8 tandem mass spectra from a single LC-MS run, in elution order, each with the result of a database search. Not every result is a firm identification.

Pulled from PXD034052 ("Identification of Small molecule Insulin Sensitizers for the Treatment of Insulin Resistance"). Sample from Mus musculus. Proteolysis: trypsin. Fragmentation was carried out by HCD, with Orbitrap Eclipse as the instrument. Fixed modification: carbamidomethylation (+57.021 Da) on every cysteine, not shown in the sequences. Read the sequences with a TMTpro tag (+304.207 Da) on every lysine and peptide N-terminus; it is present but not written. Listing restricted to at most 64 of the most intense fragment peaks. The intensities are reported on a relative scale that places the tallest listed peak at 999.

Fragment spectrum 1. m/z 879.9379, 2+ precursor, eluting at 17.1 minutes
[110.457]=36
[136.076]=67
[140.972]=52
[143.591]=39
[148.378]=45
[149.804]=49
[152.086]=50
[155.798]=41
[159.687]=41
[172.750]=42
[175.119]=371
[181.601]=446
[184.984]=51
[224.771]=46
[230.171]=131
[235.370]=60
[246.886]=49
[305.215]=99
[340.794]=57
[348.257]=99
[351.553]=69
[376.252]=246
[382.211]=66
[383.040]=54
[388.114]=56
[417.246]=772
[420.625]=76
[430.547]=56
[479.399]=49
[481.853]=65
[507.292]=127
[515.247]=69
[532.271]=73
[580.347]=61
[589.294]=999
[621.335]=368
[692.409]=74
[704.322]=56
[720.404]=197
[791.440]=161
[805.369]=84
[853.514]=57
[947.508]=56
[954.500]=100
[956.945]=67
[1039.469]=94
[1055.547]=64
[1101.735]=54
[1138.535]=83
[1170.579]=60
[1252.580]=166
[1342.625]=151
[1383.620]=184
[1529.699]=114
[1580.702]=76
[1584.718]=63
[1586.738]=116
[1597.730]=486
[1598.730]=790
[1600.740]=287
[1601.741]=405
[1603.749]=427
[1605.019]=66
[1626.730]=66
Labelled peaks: 175.12 y1, 417.25 y3, 532.27 y4, 589.29 y5, 704.32 y6, 805.37 y7, 1039.47 y9, 1138.54 y10, 1252.58 y11, 1383.62 y12, 376.25 b1, 507.29 b2, 621.34 b3, 720.40 b4, 791.44 b5, 954.50 b6, 1055.55 b7, 1170.58 b8, 1342.63 b10, 515.25 y4-NH3, 348.26 a1, 692.41 a4, 136.08 imm(Y), 305.22 intact tag
Plausible peptides:
1. AMNVAYTDGDLER: 99%
Modified residues: only the fixed ones | Molecular formula: C68[13C]7H120N18[15N]2O26S | Organism: Mus musculus

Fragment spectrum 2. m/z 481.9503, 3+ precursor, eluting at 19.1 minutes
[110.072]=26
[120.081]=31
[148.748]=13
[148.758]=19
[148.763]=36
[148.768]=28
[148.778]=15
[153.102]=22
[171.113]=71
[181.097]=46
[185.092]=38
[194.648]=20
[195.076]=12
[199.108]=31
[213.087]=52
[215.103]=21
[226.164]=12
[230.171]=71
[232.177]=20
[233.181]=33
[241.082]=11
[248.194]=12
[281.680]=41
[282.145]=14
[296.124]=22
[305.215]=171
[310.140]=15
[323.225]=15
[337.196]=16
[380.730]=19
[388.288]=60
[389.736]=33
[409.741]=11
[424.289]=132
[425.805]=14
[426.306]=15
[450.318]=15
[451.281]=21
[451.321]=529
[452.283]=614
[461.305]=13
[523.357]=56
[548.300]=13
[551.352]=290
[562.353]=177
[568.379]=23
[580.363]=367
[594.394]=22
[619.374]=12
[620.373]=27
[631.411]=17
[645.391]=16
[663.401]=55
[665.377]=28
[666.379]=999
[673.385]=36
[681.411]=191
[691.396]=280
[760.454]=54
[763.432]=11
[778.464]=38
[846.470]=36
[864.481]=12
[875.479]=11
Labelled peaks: 451.32 y1, 226.16 y1(2+), 580.36 y2, 681.41 y3, 778.46 y4, 389.74 y4(2+), 452.28 b1, 551.35 b2, 666.38 b3, 763.43 b4, 864.48 b5, 562.35 y2-H2O, 281.68 y2-H2O(2+), 663.40 y3-H2O, 760.45 y4-H2O, 380.73 y4-H2O(2+), 875.48 y5-H2O, 846.47 b5-H2O, 424.29 a1, 523.36 a2, 171.11 internal PT-CO, 181.10 internal PT-H2O, 185.09 internal DP-CO, 199.11 internal PT, 213.09 internal DP, 215.10 internal VD, 120.08 imm(F), 305.22 intact tag
Plausible peptides:
1. FVDPTEK: 99%
Modified residues: only the fixed ones | Molecular formula: C54[13C]14H108N10[15N]4O19 | Organism: Mus musculus

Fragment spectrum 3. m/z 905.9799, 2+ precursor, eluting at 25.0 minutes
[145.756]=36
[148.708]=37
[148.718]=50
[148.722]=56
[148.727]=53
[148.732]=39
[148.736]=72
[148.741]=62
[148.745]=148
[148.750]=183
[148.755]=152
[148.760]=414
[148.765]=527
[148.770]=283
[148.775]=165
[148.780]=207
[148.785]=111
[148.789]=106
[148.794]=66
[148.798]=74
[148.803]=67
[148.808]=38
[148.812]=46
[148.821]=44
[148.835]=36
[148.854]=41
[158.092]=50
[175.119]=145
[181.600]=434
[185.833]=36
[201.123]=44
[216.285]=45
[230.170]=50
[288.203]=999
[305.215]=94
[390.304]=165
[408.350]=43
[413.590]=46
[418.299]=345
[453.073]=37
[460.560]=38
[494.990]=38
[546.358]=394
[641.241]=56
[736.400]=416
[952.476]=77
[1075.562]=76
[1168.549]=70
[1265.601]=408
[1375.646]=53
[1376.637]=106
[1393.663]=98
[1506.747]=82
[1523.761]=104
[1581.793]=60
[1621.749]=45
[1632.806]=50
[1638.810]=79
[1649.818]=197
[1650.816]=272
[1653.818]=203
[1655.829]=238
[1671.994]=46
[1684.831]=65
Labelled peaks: 175.12 y1, 288.20 y2, 736.40 y6, 952.48 y8, 1168.55 y10, 1265.60 y11, 1393.66 y12, 418.30 b1, 546.36 b2, 1075.56 b7, 1523.76 b11, 158.09 y1-NH3, 1375.65 y12-H2O, 1376.64 y12-NH3, 390.30 a1, 305.22 intact tag
Plausible peptides:
1. IQPSETDYAVDIR: 99%
Modified residues: only the fixed ones | Molecular formula: C73[13C]7H128N18[15N]2O27 | Organism: Mus musculus

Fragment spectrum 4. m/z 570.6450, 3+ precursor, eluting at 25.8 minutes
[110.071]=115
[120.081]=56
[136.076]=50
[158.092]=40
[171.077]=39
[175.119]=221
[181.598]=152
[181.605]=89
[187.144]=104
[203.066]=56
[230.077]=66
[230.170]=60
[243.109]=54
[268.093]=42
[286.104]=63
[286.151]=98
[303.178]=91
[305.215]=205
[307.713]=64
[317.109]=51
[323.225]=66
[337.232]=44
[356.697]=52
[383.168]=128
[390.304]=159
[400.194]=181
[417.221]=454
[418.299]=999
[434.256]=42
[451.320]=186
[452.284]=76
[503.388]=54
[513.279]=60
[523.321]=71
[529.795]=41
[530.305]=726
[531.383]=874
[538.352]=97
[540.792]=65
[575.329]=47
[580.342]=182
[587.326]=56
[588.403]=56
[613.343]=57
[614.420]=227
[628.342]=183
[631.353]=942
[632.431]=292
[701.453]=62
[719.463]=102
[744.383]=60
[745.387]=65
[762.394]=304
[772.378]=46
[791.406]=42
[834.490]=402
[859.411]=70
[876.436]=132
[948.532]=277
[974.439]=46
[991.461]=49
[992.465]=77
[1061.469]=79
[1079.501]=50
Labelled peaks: 175.12 y1, 303.18 y2, 417.22 y3, 530.31 y4, 631.35 y5, 762.39 y6, 876.44 y7, 991.46 y8, 418.30 b1, 531.38 b2, 632.43 b3, 719.46 b4, 834.49 b5, 948.53 b6, 158.09 y1-NH3, 286.15 y2-NH3, 400.19 y3-NH3, 513.28 y4-NH3, 613.34 y5-H2O, 744.38 y6-H2O, 859.41 y7-NH3, 974.44 y8-NH3, 1061.47 y9-NH3, 614.42 b3-H2O, 701.45 b4-H2O, 390.30 a1, 503.39 a2, 203.07 internal SD, 230.08 internal DN, 243.11 internal NQ, 317.11 internal SDN, 305.22 intact tag
Plausible peptides:
1. LLTSDNMTINQR: 99%
Modified residues: only the fixed ones | Molecular formula: C65[13C]7H125N19[15N]2O24S | Organism: Mus musculus

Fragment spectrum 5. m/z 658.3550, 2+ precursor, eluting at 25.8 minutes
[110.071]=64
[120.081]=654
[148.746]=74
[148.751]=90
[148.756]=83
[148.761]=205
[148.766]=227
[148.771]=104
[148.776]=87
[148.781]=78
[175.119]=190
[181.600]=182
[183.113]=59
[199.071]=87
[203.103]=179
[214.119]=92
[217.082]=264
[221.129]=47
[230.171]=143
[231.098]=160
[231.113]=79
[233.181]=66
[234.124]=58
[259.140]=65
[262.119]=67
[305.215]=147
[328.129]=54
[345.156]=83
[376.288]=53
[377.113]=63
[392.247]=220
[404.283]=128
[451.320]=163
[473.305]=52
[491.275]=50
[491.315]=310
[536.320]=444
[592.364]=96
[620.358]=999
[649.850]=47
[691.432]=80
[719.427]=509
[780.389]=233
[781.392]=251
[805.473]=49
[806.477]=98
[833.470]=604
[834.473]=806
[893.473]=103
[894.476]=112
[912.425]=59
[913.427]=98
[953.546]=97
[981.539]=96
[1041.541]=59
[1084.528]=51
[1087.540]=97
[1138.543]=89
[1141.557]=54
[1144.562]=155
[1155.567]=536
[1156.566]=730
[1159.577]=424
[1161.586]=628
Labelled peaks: 175.12 y1, 536.32 y4, 912.43 y7, 404.28 b1, 780.39 b4, 893.47 b5, 259.14 y2-NH3, 376.29 a1, 120.08 imm(F), 305.22 intact tag, 894.48 b5 M+1
Plausible peptides:
1. VCTDLFTR: 45%

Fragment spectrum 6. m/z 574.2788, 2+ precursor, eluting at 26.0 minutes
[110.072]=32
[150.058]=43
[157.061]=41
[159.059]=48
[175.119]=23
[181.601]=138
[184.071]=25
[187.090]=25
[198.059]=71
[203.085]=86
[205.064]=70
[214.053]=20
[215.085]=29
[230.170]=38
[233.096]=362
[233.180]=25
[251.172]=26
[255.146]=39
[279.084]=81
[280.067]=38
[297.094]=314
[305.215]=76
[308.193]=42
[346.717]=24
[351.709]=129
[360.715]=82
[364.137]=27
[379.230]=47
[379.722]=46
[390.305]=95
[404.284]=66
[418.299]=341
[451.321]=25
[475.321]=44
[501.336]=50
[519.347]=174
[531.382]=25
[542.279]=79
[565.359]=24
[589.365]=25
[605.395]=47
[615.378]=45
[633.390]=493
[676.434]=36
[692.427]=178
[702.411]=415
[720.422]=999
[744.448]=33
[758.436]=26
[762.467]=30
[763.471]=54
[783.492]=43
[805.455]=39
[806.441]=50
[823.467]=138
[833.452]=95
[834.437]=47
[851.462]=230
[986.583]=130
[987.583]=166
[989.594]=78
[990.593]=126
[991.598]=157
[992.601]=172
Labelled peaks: 150.06 y1, 297.09 y2, 418.30 b1, 519.35 b2, 633.39 b3, 720.42 b4, 851.46 b5, 233.10 y2-CH4SO, 279.08 y2-H2O, 364.14 y3-CH4SO, 501.34 b2-H2O, 615.38 b3-H2O, 702.41 b4-H2O, 833.45 b5-H2O, 834.44 b5-NH3, 390.31 a1, 605.40 a3, 692.43 a4, 823.47 a5, 542.28 parent-CH4SO(2+), 305.22 intact tag
Plausible peptides:
1. LTNSMM[Oxidation]M: 98%
Modified residues: oxidation on M6 | Molecular formula: C40[13C]7H83N9[15N]2O15S3 | Organism: Mus musculus

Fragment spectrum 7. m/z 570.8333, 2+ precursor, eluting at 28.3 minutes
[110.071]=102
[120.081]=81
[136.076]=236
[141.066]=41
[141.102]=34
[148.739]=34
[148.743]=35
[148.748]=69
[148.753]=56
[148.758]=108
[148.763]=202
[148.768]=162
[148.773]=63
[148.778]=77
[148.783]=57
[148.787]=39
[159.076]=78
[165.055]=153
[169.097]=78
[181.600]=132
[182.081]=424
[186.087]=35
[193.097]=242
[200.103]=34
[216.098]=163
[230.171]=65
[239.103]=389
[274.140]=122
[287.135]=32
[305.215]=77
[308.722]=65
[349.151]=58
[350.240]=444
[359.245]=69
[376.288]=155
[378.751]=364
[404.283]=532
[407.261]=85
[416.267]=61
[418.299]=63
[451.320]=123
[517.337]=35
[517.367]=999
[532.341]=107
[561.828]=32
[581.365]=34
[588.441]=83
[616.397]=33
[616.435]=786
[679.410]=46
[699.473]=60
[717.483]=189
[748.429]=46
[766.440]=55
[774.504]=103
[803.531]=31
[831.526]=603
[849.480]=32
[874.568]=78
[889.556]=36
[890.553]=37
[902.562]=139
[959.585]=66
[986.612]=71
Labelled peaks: 182.08 y1, 239.10 y2, 404.28 b1, 517.37 b2, 616.44 b3, 717.48 b4, 774.50 b5, 831.53 b6, 902.56 b7, 959.59 b8, 349.15 y4-H2O, 699.47 b4-H2O, 376.29 a1, 588.44 a3, 803.53 a6, 874.57 a7, 561.83 parent-H2O(2+), 141.07 internal TG-H2O, 159.08 internal TG, 186.09 internal GGA, 216.10 internal TGG, 287.14 internal TGGA, 136.08 imm(Y), 305.22 intact tag
Plausible peptides:
1. VLVTGGAGY: 99%
Modified residues: only the fixed ones | Molecular formula: C46[13C]7H86N10[15N]2O15 | Organism: Mus musculus

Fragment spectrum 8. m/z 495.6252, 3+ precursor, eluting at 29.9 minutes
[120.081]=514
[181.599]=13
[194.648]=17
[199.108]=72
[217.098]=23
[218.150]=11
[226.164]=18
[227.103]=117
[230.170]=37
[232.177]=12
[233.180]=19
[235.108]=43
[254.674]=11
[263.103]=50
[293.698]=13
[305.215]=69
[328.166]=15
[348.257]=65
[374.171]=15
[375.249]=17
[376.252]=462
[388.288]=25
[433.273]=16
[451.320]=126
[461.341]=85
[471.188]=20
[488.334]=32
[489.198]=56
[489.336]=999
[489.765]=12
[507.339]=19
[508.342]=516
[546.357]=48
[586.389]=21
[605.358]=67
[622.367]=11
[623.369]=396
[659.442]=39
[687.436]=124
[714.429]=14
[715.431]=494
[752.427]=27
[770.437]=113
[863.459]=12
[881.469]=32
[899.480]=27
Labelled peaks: 451.32 y1, 226.16 y1(2+), 508.34 y2, 254.67 y2(2+), 623.37 y3, 770.44 y4, 899.48 y5, 376.25 b1, 489.34 b2, 586.39 b3, 715.43 b4, 605.36 y3-H2O, 752.43 y4-H2O, 881.47 y5-H2O, 489.77 y6-H2O(2+), 348.26 a1, 461.34 a2, 687.44 a4, 199.11 internal PE-CO, 227.10 internal PE, 235.11 internal FD-CO, 263.10 internal FD, 374.17 internal PEF, 489.20 internal PEFD, 120.08 imm(F), 305.22 intact tag
Plausible peptides:
1. ALPEFDGK: 99%
Modified residues: only the fixed ones | Molecular formula: C56[13C]14H111N11[15N]4O19 | Organism: Mus musculus